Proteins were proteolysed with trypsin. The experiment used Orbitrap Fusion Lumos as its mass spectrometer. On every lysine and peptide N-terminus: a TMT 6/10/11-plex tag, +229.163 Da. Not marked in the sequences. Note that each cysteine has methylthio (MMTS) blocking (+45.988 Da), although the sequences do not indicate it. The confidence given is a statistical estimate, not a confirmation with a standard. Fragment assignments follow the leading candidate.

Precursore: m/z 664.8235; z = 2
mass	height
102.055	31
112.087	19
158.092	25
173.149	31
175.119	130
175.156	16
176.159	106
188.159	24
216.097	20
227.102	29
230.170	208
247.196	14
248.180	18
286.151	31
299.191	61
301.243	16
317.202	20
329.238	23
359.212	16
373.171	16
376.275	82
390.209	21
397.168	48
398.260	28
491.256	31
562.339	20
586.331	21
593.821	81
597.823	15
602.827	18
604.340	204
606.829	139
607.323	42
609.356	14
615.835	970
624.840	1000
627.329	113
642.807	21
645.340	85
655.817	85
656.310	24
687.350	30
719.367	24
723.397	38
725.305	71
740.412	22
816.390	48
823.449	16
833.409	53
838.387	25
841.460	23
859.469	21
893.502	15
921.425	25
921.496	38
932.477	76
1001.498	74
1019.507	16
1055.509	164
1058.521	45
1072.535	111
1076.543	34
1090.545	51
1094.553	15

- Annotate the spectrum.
  y1 +R	175.119
y3 +SQ	390.209
y4 +T	491.256
y5 +L	604.340
y6 +D	719.367
y7 +N	833.409
y8 +V	932.477
b1 +S[Phospho]	397.168
b4 +VND	725.305
b5 +L	838.387
y1-NH3	158.092
y2-NH3	286.151
y5-H2O	586.331
y7-NH3	816.390
b2-H3PO4	398.260
b4-H3PO4	627.329
b5-H3PO4	740.412
b6-H3PO4	841.460
b6-H2O	921.425
precursor-H3PO4++	615.835
precursor-H2O++	655.817
precursor-NH3++	656.310
int. SQ	216.097
imm R-NH3	112.087
tag ion	230.170

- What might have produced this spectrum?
  S[Phospho]VNDLTSQR, 99%

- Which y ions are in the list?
  y1, y3, y4, y5, y6, y7 and y8.

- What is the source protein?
  Myosin-7 (Myh7, Q91Z83), residues 1269 to 1277.